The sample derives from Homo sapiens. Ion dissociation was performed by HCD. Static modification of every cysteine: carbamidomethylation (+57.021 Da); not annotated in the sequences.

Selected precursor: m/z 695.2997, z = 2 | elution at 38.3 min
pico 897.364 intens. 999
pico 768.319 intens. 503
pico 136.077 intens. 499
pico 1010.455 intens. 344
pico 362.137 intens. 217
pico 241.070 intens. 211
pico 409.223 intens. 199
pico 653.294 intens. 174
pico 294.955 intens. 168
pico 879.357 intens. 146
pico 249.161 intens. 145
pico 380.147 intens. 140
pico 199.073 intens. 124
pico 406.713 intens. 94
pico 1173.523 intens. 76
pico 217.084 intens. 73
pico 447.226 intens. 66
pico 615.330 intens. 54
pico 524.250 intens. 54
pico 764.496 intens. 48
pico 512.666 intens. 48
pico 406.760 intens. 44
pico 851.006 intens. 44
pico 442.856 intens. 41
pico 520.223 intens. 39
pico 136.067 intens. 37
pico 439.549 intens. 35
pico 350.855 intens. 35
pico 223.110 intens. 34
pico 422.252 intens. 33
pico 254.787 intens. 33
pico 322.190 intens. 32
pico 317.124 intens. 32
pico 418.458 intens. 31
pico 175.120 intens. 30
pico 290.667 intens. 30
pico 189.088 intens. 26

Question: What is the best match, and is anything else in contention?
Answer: ESYIEDEDSFR (confidence 0.99)

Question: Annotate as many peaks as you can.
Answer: y(7) = 897.364; y(6) = 768.319; imm(Y) = 136.077; y(8) = 1010.455; b(3)-H2O = 362.137; y(3) = 409.223; y(5) = 653.294; y(7)-H2O = 879.357; b(3) = 380.147; b(2)-H2O = 199.073; y(9) = 1173.523; b(2) = 217.084; y(4) = 524.250; y(2) = 322.190; y(1) = 175.120; a(2) = 189.088

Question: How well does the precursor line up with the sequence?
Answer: Against the calculated m/z of 695.2939, the error is +8.4 ppm.

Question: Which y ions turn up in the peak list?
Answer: y1, y2, y3, y4, y5, y6, y7, y8 and y9.